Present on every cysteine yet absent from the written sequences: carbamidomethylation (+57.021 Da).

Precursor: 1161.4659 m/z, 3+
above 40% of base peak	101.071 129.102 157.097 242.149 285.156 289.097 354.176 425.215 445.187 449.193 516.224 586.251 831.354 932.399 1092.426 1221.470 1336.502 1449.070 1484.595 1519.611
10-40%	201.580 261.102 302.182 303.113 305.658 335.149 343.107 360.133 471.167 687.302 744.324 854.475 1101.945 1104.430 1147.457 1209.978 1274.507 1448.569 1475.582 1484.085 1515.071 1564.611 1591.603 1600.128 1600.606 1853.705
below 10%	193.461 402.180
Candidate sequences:
#1 [Carbamyl]-IQCAAGYEQSEHNVCQDIDECTSGTHNCR, 90%
Calculated monoisotopic mass: 3481.3776 Da | Error: -0.5 ppm | Bonds covered: 18 of 28 | Organism: Mus musculus
Fragment assignments:
- y11, 1336.502
- b25++, 1449.070
- y10, 1221.470
- b2, 285.156
- y7, 831.354
- b4, 516.224
- y9, 1092.426
- y8, 932.399
- a1, 129.102
- y3, 449.193
- QC internal, 289.097
- Imm-Q, 101.071
- y25++ isotope, 1484.595
- b3, 445.187
- b1, 157.097
- y4, 586.251
- y26++, 1519.611
- y24++, 1448.569
- y6, 744.324
- y13, 1564.611
- y20++, 1209.978
- y25++, 1484.085
- y2, 335.149
- QCA internal, 360.133
- y5, 687.302
- y25-NH3++, 1475.582
- QC-CO internal, 261.102
- CAA internal, 303.113
- y18++, 1101.945

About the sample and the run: This one is from Mus musculus. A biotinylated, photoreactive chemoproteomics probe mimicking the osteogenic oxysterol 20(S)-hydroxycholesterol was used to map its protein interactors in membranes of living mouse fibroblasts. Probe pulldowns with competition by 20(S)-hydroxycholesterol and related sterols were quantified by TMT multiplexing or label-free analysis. Conditions of this sample: strain: NIH3T3; material: cell lysate; extract: biotinylated 20(S)-hydroxycholesterol probe pulldown. enzyme=trypsin. Fragmented using HCD.